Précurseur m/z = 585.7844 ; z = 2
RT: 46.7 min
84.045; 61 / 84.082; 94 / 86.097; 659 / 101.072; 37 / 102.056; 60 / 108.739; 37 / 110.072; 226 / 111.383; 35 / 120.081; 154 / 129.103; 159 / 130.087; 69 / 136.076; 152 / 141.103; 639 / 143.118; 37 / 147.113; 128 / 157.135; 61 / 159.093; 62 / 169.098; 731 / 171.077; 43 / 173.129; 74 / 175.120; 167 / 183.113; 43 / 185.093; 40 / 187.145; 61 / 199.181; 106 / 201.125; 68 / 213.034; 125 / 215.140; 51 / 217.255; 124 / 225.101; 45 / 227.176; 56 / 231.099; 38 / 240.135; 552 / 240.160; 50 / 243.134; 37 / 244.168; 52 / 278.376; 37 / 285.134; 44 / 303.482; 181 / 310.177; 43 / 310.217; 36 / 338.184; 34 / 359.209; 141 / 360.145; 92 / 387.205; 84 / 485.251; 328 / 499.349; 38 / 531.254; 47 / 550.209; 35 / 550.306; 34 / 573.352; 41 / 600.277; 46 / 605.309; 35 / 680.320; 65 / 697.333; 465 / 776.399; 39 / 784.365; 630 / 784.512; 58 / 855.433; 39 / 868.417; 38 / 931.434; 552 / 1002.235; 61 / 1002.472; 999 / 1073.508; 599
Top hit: PAAFSPDFYR
Est. probability: 99%
Modifications: none; Elemental formula: C56H75N13O15; Calculated monoisotopic mass: 1169.5506 Da; Precursor mass error: +3.1 ppm; Explained intensity: 63%; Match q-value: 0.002; Neutral mass: 1169.554 Da
Annotated peaks: 120.08 is immonium F, 136.08 is immonium Y, 141.10 is a2, 169.10 is b2, 175.12 is y1, 185.09 is internal-SP, 240.14 is b3, 338.18 is y2, 359.21 is a4, 387.21 is b4, 485.25 is y3, 600.28 is y4, 697.33 is y5, 784.37 is y6, 931.43 is y7, 1002.47 is y8, 1073.51 is y9

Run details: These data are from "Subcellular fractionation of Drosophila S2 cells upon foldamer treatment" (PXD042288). Sampled organism(s): Drosophila melanogaster. Sample details: material: cultured cells; medium: Schneider's Drosophila medium; time: 48 h. enzyme=trypsin. Measured on Q Exactive HF (HCD).